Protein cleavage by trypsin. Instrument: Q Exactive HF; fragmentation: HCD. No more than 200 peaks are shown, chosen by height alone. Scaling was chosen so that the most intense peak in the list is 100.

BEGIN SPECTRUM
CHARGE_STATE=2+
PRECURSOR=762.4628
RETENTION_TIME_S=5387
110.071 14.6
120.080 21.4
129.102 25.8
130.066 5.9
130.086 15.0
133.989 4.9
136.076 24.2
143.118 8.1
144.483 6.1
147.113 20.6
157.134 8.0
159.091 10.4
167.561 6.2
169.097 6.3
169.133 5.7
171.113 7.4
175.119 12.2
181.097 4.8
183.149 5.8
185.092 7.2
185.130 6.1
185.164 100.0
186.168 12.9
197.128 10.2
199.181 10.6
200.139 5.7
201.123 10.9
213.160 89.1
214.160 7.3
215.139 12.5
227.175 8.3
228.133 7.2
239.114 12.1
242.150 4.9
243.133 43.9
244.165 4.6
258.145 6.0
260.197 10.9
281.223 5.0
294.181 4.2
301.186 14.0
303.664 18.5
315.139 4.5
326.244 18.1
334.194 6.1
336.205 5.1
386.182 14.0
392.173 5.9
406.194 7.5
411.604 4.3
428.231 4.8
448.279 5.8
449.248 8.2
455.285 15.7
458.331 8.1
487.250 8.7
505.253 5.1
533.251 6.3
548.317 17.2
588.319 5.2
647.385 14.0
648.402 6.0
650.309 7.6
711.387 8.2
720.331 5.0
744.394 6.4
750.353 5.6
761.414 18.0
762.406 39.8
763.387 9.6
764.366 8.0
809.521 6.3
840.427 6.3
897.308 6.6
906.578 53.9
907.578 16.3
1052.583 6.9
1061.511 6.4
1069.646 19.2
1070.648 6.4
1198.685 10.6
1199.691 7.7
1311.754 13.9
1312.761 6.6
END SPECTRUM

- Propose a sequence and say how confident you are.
  VIIEYPTLHVVLK (prob. 99%)

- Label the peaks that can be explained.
  110.071 imm. H
129.102 y1-H2O
130.086 y1-NH3
136.076 imm. Y
147.113 y1
185.164 a2
186.168 a2 M+1
197.128 int. TL-H2O
199.181 int. II-CO
213.160 b2
214.160 b2 M+1
215.139 int. TL
227.175 int. II
243.133 int. IE
260.197 y2
326.244 b3
336.205 int. HVV
406.194 int. IEY
449.248 int. PTLH
455.285 b4
458.331 y4
548.317 int. PTLHV
647.385 y11-H2O++
809.521 y7
906.578 y8
907.578 y8 M+1
1069.646 y9
1070.648 y9 M+1
1198.685 y10
1199.691 y10 M+1
1311.754 y11
1312.761 y11 M+1

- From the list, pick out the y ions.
  y1, y2, y4, y7, y8, y9, y10 and y11.

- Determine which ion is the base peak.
  m/z 185.164 corresponds to a2, i.e. the first 2 residues (VI), charge 1+, minus CO.